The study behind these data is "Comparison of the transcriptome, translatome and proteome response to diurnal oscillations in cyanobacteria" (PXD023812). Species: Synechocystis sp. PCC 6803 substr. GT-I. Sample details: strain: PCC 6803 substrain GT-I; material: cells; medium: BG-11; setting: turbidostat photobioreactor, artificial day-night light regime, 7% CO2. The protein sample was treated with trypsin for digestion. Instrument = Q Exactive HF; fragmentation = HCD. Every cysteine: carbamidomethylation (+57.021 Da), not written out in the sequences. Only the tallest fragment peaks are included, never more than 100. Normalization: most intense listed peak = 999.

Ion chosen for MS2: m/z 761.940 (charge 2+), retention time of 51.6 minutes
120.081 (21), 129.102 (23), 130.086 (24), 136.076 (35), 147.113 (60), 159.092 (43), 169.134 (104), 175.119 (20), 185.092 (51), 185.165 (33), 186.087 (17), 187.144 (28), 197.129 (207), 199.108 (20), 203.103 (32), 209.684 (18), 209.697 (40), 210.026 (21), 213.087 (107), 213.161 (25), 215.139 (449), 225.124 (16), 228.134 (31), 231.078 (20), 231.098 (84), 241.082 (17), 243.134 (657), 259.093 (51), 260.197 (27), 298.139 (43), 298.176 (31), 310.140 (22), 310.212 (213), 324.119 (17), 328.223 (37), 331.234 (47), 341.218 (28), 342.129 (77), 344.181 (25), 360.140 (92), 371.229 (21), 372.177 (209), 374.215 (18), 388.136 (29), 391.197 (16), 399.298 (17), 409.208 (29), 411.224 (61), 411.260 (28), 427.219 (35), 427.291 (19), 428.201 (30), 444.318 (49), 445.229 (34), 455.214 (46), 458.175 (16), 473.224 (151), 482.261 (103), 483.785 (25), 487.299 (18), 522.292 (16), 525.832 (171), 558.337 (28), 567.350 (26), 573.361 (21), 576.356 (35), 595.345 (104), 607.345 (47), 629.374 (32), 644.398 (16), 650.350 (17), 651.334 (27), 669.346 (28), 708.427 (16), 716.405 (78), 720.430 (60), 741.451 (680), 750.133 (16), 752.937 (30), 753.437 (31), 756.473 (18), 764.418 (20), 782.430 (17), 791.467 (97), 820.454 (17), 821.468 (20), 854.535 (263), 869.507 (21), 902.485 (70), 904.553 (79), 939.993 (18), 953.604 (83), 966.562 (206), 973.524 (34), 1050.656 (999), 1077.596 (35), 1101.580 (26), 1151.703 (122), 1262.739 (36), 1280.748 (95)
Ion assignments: 129.102 y1-18 | 130.086 y1-17 | 147.113 y1 | 169.134 int. PV-28 | 185.165 int. VL-28 | 197.129 int. PV | 199.108 int. TP | 203.103 int. ET-28 | 213.087 int. ET-18 | 213.161 int. VL | 215.139 a2 | 225.124 b2-18 | 231.098 int. ET | 241.082 int. EE-18 | 243.134 b2 | 259.093 int. EE | 260.197 y2 | 298.139 int. PAE | 298.176 int. TPV | 310.212 int. PVL | 331.234 y3 | 342.129 int. EET-18 | 344.181 a3 | 360.140 int. EET | 371.229 y7^2 | 372.177 b3 | 411.224 int. LPAE | 411.260 int. TPVL | 427.219 int. ETPV | 427.291 y4-17 | 444.318 y4 | 445.229 a4 | 455.214 b4-18 | 473.224 b4 | 482.261 int. PAEIA | 525.832 y10^2 | 567.350 y11-18^2 | 573.361 y5 | 576.356 y11^2 | 595.345 int. PAEIAI | 607.345 int. PVLPAE | 644.398 y6 | 651.334 b6-18 | 669.346 b6 | 741.451 y7 | 752.937 precursor-18^2 | 753.437 precursor-18^2 iso1 | 764.418 b7-18 | 782.430 b7 | 854.535 y8 | 953.604 y9 | 1050.656 y10 | 1151.703 y11 | 1262.739 y12-18 | 1280.748 y12
Top hit: LEETPVLPAEIAIK (confidence 0.99)
Chemical formula: C70H119N15O22; Intensity explained: 80%; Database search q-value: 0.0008; Protein: Sll1307 protein (sll1307, P73596); Organism: Synechocystis sp.